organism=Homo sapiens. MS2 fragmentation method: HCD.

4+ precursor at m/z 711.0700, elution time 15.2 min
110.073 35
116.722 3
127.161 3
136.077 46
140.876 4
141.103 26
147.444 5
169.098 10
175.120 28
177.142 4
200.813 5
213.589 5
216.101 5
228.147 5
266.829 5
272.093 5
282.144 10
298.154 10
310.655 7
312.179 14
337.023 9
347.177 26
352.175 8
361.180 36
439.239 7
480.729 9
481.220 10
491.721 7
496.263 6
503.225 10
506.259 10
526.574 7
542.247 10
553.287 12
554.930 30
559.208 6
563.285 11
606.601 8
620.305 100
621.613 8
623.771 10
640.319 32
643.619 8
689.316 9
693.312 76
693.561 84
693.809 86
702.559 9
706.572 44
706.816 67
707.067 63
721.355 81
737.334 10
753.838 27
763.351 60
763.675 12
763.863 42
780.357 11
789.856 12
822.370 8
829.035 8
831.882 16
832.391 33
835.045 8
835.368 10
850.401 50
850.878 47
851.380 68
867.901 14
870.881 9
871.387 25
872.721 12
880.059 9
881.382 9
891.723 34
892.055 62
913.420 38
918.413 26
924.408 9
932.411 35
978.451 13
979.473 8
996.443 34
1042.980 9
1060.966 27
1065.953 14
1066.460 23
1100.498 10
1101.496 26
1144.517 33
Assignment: RAPGGGGSASDSTYAHGNGYQETGGGHHR 0.99
Intensity explained: 60%
From protein: E3 ubiquitin-protein ligase ZNRF1 (ZNRF1, Q8ND25)
Protein positions: 84-112
Taxon: Homo sapiens
Measured neutral mass: 2840.251 Da
Order not shown by the fragments: R1-A2, P3-G5, S10-D11, S12-T13, H16-N18, G26-H27
Matched peaks:
175.120,y1
312.179,y2
506.259,y4
563.285,y5
282.144,y5 2+
620.305,y6
310.655,y6 2+
721.355,y7
361.180,y7 2+
850.401,y8
978.451,y9
753.838,y14 2+
526.574,y15 3+
870.881,y16 2+
643.619,y18 3+
1065.953,y20 2+
763.675,y22 3+
228.147,b2
439.239,b5
496.263,b6
553.287,b7
640.319,b8
913.420,b11
1101.496,b13
822.370,b18 2+
850.878,b19 2+
932.411,b20 2+
996.443,b21 2+
1060.966,b22 2+
352.175,y7-H2O 2+
832.391,y8-H2O
480.729,y9-H2O 2+
481.220,y9-NH3 2+
780.357,y15-H2O 2+
347.177,b9-H2O 2+
491.721,b12-H2O 2+
542.247,b13-H2O 2+
623.771,b14-H2O 2+
706.572,p-H2O 4+
706.816,p-NH3 4+
141.103,AP-CO internal
169.098,AP internal
216.101,GSA internal
110.073,Imm-H
136.077,Imm-Y
707.067,p-NH3 4+ 13C
851.380,b19 2+ 13C
1066.460,y20 2+ 13C